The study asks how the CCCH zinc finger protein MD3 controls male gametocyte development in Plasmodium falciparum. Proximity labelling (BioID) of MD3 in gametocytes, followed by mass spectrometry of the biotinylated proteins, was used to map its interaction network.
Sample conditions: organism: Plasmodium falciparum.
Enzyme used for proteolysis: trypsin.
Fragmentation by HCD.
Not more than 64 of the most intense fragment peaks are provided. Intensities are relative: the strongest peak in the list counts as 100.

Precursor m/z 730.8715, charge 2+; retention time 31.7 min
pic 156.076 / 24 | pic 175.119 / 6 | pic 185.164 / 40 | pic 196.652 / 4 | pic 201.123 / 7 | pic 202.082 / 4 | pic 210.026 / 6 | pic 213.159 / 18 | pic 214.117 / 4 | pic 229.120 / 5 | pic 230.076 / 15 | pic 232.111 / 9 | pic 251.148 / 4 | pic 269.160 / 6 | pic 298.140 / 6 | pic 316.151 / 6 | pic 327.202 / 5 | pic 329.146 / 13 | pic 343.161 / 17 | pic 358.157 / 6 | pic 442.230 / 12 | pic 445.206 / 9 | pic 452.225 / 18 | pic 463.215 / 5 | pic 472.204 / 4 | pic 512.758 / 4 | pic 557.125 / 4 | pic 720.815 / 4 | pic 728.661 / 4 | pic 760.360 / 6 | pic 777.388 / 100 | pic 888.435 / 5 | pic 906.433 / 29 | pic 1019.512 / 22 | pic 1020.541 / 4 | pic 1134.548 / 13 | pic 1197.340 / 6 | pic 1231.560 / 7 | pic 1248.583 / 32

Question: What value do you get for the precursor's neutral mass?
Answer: It comes to 1459.728 Da, via (m/z − 1.00728) × 2.

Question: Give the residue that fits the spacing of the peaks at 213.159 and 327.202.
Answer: Observed difference: 114.043. Matching residue: asparagine (N). Residue mass: 114.043.

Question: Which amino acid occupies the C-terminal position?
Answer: R (arginine).

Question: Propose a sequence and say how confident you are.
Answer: IVNDLEPLDNYR
Confidence: confident
Other possibilities: none found

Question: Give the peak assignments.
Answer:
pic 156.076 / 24 [?] | pic 175.119 / 6 [y1] | pic 185.164 / 40 [a2] | pic 196.652 / 4 [?] | pic 201.123 / 7 [int(DL-CO)] | pic 202.082 / 4 [int(ND-CO)] | pic 210.026 / 6 [?] | pic 213.159 / 18 [b2] | pic 214.117 / 4 [int(VN)] | pic 229.120 / 5 [int(DL)] | pic 230.076 / 15 [int(ND)] | pic 232.111 / 9 [?] | pic 251.148 / 4 [?] | pic 269.160 / 6 [?] | pic 298.140 / 6 [?] | pic 316.151 / 6 [?] | pic 327.202 / 5 [b3] | pic 329.146 / 13 [int(VND)] | pic 343.161 / 17 [int(NDL)] | pic 358.157 / 6 [int(DLE)] | pic 442.230 / 12 [b4] | pic 445.206 / 9 [y7-NH3²⁺] | pic 452.225 / 18 [y3] | pic 463.215 / 5 [?] | pic 472.204 / 4 [int(NDLE)] | pic 512.758 / 4 [?] | pic 557.125 / 4 [?] | pic 720.815 / 4 [?] | pic 728.661 / 4 [?] | pic 760.360 / 6 [y6-NH3] | pic 777.388 / 100 [y6] | pic 888.435 / 5 [?] | pic 906.433 / 29 [y7] | pic 1019.512 / 22 [y8] | pic 1020.541 / 4 [?] | pic 1134.548 / 13 [y9] | pic 1197.340 / 6 [?] | pic 1231.560 / 7 [y10-NH3] | pic 1248.583 / 32 [y10]

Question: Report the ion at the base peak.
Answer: m/z 777.388 is labelled y6, which refers to the last 6 residues (PLDNYR), charge 1+.

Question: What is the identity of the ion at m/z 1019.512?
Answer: m/z 1019.512 corresponds to y8, i.e. the last 8 residues (LEPLDNYR), charge 1+.